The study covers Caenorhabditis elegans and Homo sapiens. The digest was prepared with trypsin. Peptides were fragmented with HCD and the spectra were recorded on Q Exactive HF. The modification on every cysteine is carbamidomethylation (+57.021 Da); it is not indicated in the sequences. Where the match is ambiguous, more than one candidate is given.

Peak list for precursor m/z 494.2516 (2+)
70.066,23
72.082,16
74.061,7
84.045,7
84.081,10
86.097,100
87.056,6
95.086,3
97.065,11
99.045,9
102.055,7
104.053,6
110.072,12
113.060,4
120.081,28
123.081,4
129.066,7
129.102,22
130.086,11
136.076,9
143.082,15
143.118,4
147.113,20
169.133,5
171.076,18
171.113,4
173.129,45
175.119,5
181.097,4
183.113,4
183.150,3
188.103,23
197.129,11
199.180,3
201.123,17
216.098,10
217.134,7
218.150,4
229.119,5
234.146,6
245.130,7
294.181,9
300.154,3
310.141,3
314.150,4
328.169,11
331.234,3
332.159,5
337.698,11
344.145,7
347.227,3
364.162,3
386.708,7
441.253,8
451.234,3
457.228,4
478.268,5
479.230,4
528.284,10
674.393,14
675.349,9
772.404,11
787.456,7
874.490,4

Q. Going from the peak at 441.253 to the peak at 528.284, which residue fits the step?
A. Measured gap 87.031 versus residue mass 87.032: a match to serine (S).

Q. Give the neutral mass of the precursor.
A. With 1.00728 as the proton mass, (m/z − 1.00728) × 2 = 986.489 Da.

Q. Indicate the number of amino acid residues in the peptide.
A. 8 residues.

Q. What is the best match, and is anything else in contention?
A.
1) NTPFSFFK, probability 99%

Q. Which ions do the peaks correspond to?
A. y(1) at 147.11, y(2) at 294.18, y(3) at 441.25, y(4) at 528.28, y(5) at 675.35, y(6) at 772.40, y(6)++ at 386.71, b(2) at 216.10, y(1)-H2O at 129.10, y(1)-NH3 at 130.09, a(1) at 87.06, a(2) at 188.10, internal PFS-H2O at 314.15, internal PFS at 332.16, internal PFSF at 479.23, imm. P at 70.07, imm. T at 74.06, imm. K-NH3 at 84.08, imm. F at 120.08

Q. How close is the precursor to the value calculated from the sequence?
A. Theory gives m/z 494.2504; the error is then +2.5 ppm.

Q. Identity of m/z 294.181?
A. m/z 294.181, ion y(2), the last 2 residues (FK), charge 1+.